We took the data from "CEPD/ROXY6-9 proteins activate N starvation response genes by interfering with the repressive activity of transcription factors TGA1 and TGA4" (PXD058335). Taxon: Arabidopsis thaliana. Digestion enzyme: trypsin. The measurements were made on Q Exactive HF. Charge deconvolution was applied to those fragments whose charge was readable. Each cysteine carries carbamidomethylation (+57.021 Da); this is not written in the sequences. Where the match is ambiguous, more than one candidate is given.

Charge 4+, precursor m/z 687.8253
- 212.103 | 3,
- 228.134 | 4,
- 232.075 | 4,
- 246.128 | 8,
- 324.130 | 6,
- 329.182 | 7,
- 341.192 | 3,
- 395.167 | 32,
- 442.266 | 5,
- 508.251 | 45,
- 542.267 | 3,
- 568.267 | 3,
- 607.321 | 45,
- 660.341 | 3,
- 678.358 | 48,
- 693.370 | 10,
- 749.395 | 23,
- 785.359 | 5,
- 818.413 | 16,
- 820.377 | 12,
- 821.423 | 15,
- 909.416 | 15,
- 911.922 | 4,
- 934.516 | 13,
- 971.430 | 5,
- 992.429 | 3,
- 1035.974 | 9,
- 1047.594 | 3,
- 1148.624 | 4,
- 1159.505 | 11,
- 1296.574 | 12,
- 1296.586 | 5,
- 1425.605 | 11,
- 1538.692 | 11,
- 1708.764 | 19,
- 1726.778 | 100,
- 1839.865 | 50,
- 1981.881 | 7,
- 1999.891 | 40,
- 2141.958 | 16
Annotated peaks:
int(AC)	232.08
b3	324.13
y3	341.19
b4	395.17
b5	508.25
y5	542.27
b6	607.32
b7-H2O	660.34
b7	678.36
b8	749.40
y7	785.36
y14^2+	820.38
b9	909.42
y16-NH3^2+	911.92
y8	971.43
y18^2+	1035.97
y10	1159.51
y11	1296.57
y12	1425.61
y13	1538.69
y15-H2O	1708.76
y15	1726.78
y16	1839.87
y17-H2O	1981.88
y17	1999.89
y19	2141.96
First choice: (+27.99)-HSAALVAACISTIEHSTWNESNHGK, 50%; or HS(+27.99)AALVAACISTIEHSTWNESNHGK, 35%
Localization is not certain.
Measured neutral mass: 2747.272 Da